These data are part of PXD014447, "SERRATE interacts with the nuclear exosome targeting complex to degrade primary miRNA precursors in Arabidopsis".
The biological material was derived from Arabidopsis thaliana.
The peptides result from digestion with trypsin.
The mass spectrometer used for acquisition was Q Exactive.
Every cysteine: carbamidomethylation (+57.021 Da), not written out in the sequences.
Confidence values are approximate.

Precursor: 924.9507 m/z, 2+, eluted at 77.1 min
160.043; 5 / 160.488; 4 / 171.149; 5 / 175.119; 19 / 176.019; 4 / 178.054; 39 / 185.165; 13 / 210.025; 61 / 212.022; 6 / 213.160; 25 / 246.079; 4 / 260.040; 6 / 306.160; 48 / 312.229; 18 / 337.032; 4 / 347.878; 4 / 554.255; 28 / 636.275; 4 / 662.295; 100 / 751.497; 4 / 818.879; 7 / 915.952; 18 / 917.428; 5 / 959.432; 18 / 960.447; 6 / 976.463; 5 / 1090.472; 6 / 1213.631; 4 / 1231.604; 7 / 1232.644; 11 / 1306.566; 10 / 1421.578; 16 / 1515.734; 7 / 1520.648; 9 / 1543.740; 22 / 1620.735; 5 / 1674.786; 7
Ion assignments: 175.12 y1+, 306.16 y2+, 636.28 y6+, 976.46 y9+, 554.26 y10++, 662.30 y12++, 818.88 y15++, 213.16 b2+, 312.23 b3+, 1213.63 b11+, 1543.74 b15+, 1674.79 b16+, 959.43 y9-NH3+, 1090.47 y10-NH3+, 1306.57 y12-NH3+, 1421.58 y13-NH3+, 1520.65 y14-NH3+, 185.17 a2+, 915.95 p-H2O++
Sequence: IVVVDSEMPSRGGSEMR [99%]
Intensity explained: 67%
Bond coverage: 8 of 16
Residues whose order the peaks leave open: I1-V2, V4-D5, S6-E7, P9-R11, G12-E15